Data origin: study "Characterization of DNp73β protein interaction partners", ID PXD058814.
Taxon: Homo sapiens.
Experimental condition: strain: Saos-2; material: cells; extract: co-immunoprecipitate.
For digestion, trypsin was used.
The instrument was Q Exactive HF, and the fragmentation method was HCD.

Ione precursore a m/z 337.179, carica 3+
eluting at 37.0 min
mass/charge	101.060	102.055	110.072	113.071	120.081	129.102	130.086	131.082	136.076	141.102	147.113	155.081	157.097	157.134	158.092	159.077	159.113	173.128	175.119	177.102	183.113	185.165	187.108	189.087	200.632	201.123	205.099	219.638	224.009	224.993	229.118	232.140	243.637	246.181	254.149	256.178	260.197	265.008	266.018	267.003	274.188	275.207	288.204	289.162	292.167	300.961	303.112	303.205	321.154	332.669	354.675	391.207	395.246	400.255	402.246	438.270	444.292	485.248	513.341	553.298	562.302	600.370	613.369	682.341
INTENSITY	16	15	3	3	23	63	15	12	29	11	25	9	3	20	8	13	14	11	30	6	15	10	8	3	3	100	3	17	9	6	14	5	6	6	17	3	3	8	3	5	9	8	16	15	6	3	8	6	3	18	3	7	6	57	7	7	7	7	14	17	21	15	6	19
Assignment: EVVEDYKK (tentative, 45%); alternatively DLVEDYKK (tentative, 45%)
The evidence is split between these peptides.
Interpreted peaks (best match): [(102.055, "a1"), (129.102, "y1-H2O"), (130.086, "y1-NH3"), (136.076, "imm(Y)"), (147.113, "y1"), (201.123, "a2"), (219.638, "y3 2+"), (229.118, "b2"), (275.207, "y2"), (332.669, "y5-H2O 2+"), (391.207, "y6 2+"), (438.270, "y3"), (553.298, "y4"), (682.341, "y5")]